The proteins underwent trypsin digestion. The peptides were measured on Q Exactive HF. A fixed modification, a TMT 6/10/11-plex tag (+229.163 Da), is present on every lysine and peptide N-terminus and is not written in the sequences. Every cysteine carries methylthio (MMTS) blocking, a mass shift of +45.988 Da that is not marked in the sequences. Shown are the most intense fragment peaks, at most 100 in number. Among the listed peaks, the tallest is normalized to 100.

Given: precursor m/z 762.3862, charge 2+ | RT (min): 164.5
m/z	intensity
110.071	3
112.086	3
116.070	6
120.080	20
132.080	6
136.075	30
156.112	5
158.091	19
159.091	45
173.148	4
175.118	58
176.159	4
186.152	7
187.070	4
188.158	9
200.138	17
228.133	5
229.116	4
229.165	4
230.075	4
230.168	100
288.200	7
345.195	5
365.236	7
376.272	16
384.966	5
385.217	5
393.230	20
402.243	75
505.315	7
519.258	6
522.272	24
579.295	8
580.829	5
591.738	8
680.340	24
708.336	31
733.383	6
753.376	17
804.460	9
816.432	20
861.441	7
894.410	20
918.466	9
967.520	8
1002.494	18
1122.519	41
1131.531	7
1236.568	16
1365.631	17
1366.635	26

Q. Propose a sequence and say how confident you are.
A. YEGEWLDNLR
Conf.: high

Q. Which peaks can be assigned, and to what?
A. 230.168: cleaved tag; 402.243: y3+; 175.118: y1+; 159.091: imm(W); 1122.519: b7+; 708.336: b4+; 136.075: imm(Y); 522.272: b2+; 680.340: a4+; 816.432: y6+; 393.230: b1+; 894.410: b5+; 158.091: y1-NH3+; 1002.494: y8+; 753.376: precursor-H2O++; 200.138: internal NL-CO; 1236.568: b8+; 579.295: b3+; 288.200: y2+; 365.236: a1+; 1131.531: y9+; 385.217: y3-NH3+; 228.133: internal NL; 229.116: internal LD; 230.075: internal DN; 187.070: internal EG; 112.086: imm(R-NH3)